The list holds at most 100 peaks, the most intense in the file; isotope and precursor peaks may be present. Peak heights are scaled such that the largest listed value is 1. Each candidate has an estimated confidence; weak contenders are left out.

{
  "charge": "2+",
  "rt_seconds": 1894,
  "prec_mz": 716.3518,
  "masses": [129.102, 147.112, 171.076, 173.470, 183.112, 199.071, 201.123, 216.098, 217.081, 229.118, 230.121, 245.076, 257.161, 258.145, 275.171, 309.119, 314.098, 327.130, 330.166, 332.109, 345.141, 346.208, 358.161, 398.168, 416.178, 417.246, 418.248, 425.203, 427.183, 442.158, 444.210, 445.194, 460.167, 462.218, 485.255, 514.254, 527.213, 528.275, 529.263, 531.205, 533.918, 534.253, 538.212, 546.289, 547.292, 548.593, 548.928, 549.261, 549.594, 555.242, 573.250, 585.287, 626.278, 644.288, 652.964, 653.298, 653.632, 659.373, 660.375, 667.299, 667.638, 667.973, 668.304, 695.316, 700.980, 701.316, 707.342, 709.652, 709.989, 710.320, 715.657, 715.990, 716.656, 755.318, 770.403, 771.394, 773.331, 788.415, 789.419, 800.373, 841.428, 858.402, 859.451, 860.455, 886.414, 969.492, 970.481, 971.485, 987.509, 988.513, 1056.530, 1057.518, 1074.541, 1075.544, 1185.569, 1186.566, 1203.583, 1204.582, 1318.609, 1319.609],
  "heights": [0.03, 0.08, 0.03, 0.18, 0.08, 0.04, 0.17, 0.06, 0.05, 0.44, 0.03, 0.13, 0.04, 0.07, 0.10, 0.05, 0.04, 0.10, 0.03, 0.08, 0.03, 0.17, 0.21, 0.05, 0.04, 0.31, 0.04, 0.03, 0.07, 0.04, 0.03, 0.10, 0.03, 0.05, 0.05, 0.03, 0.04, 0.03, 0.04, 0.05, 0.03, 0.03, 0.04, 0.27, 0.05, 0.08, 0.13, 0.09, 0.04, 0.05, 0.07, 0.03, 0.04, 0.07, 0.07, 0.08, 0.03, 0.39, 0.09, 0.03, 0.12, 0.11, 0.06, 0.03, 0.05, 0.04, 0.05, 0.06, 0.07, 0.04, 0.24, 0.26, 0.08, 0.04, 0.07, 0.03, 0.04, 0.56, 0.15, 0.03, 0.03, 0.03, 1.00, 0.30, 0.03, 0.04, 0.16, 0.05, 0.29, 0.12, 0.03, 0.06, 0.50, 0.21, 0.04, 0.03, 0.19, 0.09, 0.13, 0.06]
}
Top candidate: LDESQAELEAAQK
Confidence: 0.99
Lower-ranked matches: none
Chemical formula: C59H98N16O25
Calculated mass: 1430.6889 Da
Error: +0.1 ppm
Explained intensity: 75%
Bond coverage: 12 of 12
Order not shown by the fragments: none
Annotation: 129.102 (y_1-H2O), 147.112 (y_1), 199.071 (int. ES-H2O), 201.123 (a_2), 216.098 (int. SQ), 217.081 (int. ES), 229.118 (b_2), 230.121 (b_2 iso1), 245.076 (int. DE), 257.161 (y_2-H2O), 258.145 (y_2-NH3), 275.171 (y_2), 314.098 (int. DES-H2O), 327.130 (int. ESQ-H2O), 330.166 (a_3), 332.109 (int. DES), 345.141 (int. ESQ), 346.208 (y_3), 358.161 (b_3), 416.178 (int. ESQA), 417.246 (y_4), 418.248 (y_4 iso1), 427.183 (b_4-H2O), 445.194 (b_4), 460.167 (int. DESQ), 485.255 (y_9-H2O++), 528.275 (y_5-H2O), 529.263 (y_5-NH3), 546.289 (y_5), 547.292 (y_5 iso1), 555.242 (b_5-H2O), 573.250 (b_5), 626.278 (b_6-H2O), 644.288 (b_6), 659.373 (y_6), 660.375 (y_6 iso1), 707.342 (parent-H2O++), 755.318 (b_7-H2O), 770.403 (y_7-H2O), 771.394 (y_7-NH3), 773.331 (b_7), 788.415 (y_7), 789.419 (y_7 iso1), 859.451 (y_8), 860.455 (y_8 iso1), 886.414 (b_8), 969.492 (y_9-H2O), 970.481 (y_9-NH3), 971.485 (y_9-NH3 iso1), 987.509 (y_9), 988.513 (y_9 iso1), 1056.530 (y_10-H2O), 1057.518 (y_10-NH3), 1074.541 (y_10), 1075.544 (y_10 iso1), 1185.569 (y_11-H2O), 1186.566 (y_11-H2O iso1), 1203.583 (y_11), 1204.582 (y_11 iso1), 1318.609 (y_12), 1319.609 (y_12 iso1)

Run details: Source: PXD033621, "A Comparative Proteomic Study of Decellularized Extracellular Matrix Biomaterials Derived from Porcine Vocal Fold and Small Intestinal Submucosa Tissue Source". Species sampled: Sus scrofa. Protease used: trypsin. The experiment used Orbitrap Fusion as its mass spectrometer.